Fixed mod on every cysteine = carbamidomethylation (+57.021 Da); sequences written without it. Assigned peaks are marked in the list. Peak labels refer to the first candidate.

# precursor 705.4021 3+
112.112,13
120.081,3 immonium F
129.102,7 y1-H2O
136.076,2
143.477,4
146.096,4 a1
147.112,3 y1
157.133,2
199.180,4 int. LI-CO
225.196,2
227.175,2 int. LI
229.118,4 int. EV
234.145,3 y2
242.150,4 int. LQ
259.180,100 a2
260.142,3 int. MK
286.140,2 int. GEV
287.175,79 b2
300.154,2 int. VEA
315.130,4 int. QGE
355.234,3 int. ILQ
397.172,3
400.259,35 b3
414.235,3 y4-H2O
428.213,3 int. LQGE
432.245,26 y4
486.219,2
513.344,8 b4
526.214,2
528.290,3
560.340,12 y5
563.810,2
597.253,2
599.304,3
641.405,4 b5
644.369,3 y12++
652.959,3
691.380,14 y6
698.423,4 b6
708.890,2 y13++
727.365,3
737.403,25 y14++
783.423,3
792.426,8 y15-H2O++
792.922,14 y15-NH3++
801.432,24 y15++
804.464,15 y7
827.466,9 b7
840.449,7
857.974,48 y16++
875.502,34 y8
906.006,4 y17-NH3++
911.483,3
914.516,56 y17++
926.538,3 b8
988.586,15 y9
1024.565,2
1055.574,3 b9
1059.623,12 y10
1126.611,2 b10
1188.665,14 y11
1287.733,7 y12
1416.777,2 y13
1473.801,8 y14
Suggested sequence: [Delta:H(2)C(2)]-FLILQGEVEAIALMKPTSK
Chance of being right: 75%
Other contenders: another sequence or form, probability 25%
Measured neutral mass: 2113.184 Da

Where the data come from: Biological source: Caenorhabditis elegans. Sample details: treatment: BS3 cross-linking; dose: 0.5 mM BS3; extract: in-gel trypsin digest of cross-linked bands. The proteins had been digested by trypsin. Tandem mass spectra were obtained on Orbitrap Ascend.